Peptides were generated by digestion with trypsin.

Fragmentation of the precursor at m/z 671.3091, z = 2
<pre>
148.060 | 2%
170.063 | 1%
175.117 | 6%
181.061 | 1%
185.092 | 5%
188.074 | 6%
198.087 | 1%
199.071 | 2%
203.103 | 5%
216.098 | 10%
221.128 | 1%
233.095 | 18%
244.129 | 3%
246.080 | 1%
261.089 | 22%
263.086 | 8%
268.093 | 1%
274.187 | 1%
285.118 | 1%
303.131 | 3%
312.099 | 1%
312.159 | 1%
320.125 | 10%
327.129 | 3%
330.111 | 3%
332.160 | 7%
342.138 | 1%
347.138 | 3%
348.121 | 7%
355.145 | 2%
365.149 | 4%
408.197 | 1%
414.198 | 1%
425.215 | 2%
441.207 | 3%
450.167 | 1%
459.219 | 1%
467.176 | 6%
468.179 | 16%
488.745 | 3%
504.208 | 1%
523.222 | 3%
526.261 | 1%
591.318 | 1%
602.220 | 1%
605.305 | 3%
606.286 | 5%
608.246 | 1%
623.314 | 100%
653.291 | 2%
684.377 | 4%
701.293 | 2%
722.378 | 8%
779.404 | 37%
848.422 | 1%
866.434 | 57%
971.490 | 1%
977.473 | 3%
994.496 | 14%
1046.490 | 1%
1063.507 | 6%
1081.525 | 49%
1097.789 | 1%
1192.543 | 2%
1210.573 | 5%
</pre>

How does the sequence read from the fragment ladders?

Precursor m/z = 671.3091, charge = 2+, neutral mass = 1340.604 Da.

y ions in order from the C-terminus, measured from water plus a proton (19.018):
y1 175.117: +156.099 = R
y3 425.215: +250.098 = a gap, perhaps S + Y
y4 526.261: +101.046 = T
y5 623.314: +97.053 = P
y6 722.378: +99.064 = V
y7 779.404: +57.026 = G
y8 866.434: +87.030 = S
y9 994.496: +128.062 = Q
y10 1081.525: +87.029 = S
y11 1210.573: +129.048 = E
Remaining mass between the last y ion and MH+: 131.04 = M

The b ions, taken from the N-terminus, build up from a proton (1.007):
b2 261.089: +260.082 = a gap, perhaps E + M
b3 348.121: +87.032 = S

These steps get as far as MESQSGVPT<gap 250.098>R, leaving the gaps open.

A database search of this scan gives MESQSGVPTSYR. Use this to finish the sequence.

250.098 = SY (calculated 250.095)
The whole peptide comes to 1340.603 Da, against 1340.604 measured.

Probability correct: 99%
What each peak is: 623.31 y5; 866.43 y8; 1081.53 y10; 779.40 y7; 261.09 b2; 233.10 a2; 994.50 y9; 216.10 SQ internal; 320.13 a3; 722.38 y6; 348.12 b3; 175.12 y1; 1063.51 y10-H2O; 1210.57 y11; 606.29 y5-NH3; 977.47 y9-NH3; 488.75 y9-H2O++; 303.13 SQS internal; 605.31 y5-H2O; 244.13 SGV internal; 330.11 b3-H2O; 701.29 b7-H2O; 425.22 y3; 848.42 y8-H2O; 526.26 y4; 285.12 SQS-H2O internal; 198.09 SQ-H2O internal; 602.22 b6-H2O